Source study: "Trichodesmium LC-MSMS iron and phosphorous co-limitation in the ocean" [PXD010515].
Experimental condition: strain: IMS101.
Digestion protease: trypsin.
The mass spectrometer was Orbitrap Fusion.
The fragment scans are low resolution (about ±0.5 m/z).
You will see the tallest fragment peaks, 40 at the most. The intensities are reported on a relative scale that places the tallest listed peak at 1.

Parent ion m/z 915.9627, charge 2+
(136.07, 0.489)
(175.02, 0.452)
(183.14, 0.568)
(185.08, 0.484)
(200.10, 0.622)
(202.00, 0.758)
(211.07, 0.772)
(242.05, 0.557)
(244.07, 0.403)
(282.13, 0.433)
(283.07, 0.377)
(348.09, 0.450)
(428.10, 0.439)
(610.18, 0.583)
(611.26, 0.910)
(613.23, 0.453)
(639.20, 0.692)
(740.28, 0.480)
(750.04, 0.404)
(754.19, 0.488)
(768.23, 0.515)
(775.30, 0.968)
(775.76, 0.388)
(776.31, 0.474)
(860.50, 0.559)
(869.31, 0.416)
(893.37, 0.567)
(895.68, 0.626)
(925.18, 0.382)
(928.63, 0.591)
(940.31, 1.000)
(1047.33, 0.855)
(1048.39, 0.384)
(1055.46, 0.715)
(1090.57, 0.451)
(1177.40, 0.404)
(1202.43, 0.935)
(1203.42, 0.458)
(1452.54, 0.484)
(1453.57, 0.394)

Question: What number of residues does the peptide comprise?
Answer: Number of residues: 16.

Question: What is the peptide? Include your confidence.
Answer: LPAPSYFDSLETYTVK
Assignment confidence: very high

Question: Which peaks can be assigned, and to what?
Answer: imm Y at 136.07, a2 at 183.14, b2 at 211.07, b3 at 282.13, y5 at 611.26, y6 at 740.28, y13 2+ at 775.30, y8 at 940.31, y9 at 1055.46, y10 at 1202.43, y10 M+1 at 1203.42, y12 at 1452.54, y12 M+1 at 1453.57

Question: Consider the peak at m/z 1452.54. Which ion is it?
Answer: The peak at m/z 1452.54 comes from y12, that is, the last 12 residues (SYFDSLETYTVK), charge 1+.

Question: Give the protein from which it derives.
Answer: Nuclease (SNase-like) (Tery_0881, Q117P1), residues 17 to 32.

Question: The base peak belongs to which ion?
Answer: At m/z 940.31: y8, corresponding to the last 8 residues (SLETYTVK), charge 1+.